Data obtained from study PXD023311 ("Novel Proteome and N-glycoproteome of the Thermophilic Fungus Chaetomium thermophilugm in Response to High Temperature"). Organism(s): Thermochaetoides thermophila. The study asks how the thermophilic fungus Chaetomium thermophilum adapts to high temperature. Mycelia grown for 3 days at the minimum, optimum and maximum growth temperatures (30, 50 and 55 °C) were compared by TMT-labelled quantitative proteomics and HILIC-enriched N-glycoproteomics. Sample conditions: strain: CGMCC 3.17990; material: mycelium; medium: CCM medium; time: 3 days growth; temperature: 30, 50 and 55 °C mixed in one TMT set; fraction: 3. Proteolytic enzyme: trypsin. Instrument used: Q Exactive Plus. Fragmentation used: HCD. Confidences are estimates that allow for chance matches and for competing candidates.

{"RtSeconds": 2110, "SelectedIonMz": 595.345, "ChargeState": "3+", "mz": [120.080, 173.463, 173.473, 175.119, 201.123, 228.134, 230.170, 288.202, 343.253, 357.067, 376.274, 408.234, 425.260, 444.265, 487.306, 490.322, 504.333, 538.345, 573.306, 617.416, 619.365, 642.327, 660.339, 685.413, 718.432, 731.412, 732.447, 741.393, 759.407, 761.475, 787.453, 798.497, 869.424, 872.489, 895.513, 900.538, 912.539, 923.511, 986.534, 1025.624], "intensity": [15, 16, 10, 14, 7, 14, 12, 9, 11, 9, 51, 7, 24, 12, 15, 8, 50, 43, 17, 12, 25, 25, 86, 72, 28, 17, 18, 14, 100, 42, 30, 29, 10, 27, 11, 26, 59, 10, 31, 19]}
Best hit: [+229.1629]-VDESVLNLFLHLR
Reliability: very high
Next best: none
Modifications: a TMT 6/10/11-plex tag on the N-terminus; Calculated monoisotopic mass: 1783.0195 Da; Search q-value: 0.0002; Protein: Nucleolar complex-associated protein 3 (CTHT_0024630, G0S5L0); Protein positions: 317-329; Species: Chaetomium thermophilum
Ions assigned: 175.119 (y1) | 288.202 (y2) | 425.260 (y3) | 538.345 (y4) | 685.413 (y5) | 798.497 (y6) | 912.539 (y7) | 1025.624 (y8) | 444.265 (b2) | 573.306 (b3) | 660.339 (b4) | 759.407 (b5) | 872.489 (b6) | 986.534 (b7) | 408.234 (y3-NH3) | 895.513 (y7-NH3) | 642.327 (b4-H2O) | 741.393 (b5-H2O) | 731.412 (a5) | 228.134 (int(LN)) | 120.080 (imm(F)) | 230.170 (whole tag)